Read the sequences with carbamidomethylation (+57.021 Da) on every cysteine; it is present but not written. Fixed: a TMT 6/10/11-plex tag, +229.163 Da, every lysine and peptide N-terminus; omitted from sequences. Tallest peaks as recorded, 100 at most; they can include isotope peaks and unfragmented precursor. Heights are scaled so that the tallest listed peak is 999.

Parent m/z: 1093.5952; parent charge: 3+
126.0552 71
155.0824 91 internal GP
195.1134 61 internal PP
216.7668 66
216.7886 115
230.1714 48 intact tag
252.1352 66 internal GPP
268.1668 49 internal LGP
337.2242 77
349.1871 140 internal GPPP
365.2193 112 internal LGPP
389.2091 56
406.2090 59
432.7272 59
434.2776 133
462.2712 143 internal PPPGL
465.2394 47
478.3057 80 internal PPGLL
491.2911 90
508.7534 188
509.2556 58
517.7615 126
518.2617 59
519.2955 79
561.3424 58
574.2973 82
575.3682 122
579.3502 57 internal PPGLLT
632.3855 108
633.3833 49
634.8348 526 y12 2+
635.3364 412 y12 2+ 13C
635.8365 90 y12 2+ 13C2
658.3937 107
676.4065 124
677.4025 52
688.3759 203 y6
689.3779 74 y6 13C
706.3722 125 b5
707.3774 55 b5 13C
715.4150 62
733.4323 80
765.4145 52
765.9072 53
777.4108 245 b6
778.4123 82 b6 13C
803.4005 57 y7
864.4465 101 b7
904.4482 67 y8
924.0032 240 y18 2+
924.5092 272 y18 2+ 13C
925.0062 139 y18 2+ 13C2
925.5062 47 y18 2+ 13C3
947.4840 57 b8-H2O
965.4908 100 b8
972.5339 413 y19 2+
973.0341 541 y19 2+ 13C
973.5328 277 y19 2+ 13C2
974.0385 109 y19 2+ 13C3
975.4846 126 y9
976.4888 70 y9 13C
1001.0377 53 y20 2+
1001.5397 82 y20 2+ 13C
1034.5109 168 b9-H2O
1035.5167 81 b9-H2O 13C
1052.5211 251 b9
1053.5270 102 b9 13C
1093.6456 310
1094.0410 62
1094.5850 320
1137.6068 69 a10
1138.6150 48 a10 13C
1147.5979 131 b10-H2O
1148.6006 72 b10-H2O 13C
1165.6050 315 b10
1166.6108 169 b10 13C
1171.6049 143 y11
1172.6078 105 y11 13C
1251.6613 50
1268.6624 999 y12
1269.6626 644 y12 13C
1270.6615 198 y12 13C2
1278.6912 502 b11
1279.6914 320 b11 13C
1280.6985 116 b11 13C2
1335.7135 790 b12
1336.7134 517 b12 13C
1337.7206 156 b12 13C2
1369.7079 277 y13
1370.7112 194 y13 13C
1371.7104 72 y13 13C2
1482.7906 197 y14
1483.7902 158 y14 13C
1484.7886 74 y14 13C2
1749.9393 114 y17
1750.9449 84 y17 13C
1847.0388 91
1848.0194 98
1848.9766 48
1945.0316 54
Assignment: NFSGAASTSLLGPPPGLLTPPVATDLSQNAR (99%)
Modifications: only the fixed ones | Intensity explained: 79% | Bond coverage: 18 of 30 | Protein match: Cell cycle and apoptosis regulator 2 (Ccar2, F1LM55) | Location: 17-47

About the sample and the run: The sample was sourced from Rattus norvegicus. Sample details: material: adenohypophysis; multiplexed conditions: negative control and GnRH (gonadorelin) treated. Digestion of the proteins employed trypsin. Acquired on Q Exactive HF with HCD.